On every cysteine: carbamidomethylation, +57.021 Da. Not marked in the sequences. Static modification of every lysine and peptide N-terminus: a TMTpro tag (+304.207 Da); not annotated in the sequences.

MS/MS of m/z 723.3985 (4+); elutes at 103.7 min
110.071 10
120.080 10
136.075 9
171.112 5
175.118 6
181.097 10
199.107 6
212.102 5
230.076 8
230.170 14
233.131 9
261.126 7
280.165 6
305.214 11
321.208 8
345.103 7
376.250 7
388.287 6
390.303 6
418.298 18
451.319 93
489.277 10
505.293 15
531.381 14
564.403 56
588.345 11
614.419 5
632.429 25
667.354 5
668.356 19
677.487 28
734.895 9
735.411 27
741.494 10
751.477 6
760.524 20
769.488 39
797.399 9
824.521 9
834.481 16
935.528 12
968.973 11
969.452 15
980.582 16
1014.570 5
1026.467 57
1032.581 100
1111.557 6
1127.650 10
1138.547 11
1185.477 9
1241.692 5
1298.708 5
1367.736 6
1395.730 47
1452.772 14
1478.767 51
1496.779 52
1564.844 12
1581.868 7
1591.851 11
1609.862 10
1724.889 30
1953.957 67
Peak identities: y1 +K (451.319); y2 +I (564.403); y3 +L (677.487); y4 +M(ox) (824.521); b1 +I (418.298); b2 +I (531.381); b3 +T (632.429); b4 +H (769.488); b6 +PN (980.582); b7 +F (1127.650); b8 +N (1241.692); b9 +G (1298.708); b10 +N(-nh3) (1395.730); b11 +T (1496.779); b12 +L (1609.862); b13 +D (1724.889); b15 +ND (1953.957); y4-CH4SO (760.524); b3-H2O (614.419); b4-H2O (751.477); b11-H2O (1478.767); b12-H2O (1591.851); b15-NH3^2 (968.973); a1 (390.303); a4 (741.494); a10 (1367.736); a12 (1581.868); int. PN (212.102); int. DN (230.076); int. IM(ox)-CO (233.131); int. IM(ox) (261.126); int. DND (345.103); immonium H (110.071); immonium F (120.080); tag ion (305.214)
Ranking:
#1 IITHPNFNGN(-nh3)TLDNDIM(ox)LIK (75%)
Precursor neutral mass: 2889.565 Da

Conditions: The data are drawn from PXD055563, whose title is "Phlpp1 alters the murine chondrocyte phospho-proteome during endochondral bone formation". The sample under study is from Mus musculus. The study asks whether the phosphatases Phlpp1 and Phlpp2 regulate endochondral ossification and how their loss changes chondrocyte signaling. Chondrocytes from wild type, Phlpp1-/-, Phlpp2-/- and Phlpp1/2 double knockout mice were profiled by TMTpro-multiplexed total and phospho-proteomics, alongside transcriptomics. The sample: material: chondrocytes; extract: total protein (unenriched); fraction: 12. Proteolysis: trypsin. Spectra were acquired on Orbitrap Fusion Lumos.